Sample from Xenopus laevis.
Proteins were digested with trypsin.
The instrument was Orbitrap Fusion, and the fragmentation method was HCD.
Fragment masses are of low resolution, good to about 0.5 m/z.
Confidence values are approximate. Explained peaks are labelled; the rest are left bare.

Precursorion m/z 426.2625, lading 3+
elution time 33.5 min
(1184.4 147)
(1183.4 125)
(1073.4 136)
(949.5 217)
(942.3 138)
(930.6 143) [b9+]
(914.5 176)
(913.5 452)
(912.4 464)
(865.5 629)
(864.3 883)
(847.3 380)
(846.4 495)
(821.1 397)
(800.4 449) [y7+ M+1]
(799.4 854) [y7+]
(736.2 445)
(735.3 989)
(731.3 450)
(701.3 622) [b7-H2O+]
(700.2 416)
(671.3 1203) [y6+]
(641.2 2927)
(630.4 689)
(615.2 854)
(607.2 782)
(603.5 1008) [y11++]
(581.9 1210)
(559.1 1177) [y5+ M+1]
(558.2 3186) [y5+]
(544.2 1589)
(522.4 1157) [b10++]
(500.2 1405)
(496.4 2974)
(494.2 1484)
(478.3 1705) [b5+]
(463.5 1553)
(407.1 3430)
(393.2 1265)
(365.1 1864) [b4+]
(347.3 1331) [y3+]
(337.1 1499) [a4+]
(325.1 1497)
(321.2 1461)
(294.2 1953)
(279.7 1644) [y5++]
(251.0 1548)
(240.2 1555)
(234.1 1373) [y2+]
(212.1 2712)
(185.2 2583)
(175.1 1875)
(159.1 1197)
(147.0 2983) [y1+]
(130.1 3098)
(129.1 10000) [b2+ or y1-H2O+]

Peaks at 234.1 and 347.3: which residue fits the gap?
gap=113.2; residue=leucine or isoleucine (L/I); residue mass=113.1

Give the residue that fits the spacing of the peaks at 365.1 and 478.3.
For a gap of 113.2, the match is leucine or isoleucine (L/I), with residue mass 113.1.

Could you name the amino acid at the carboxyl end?
Lysine, K.

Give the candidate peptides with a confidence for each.
AGVHIKLPNLSK
Reliability: 0.99

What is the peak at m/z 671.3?
m/z 671.3 = y6+; the last 6 residues (LPNLSK), charge 1+.

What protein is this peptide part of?
creatine kinase (ckb.L, A0A974C888), residues 293 to 304; it is shared, with other genes numbering 4.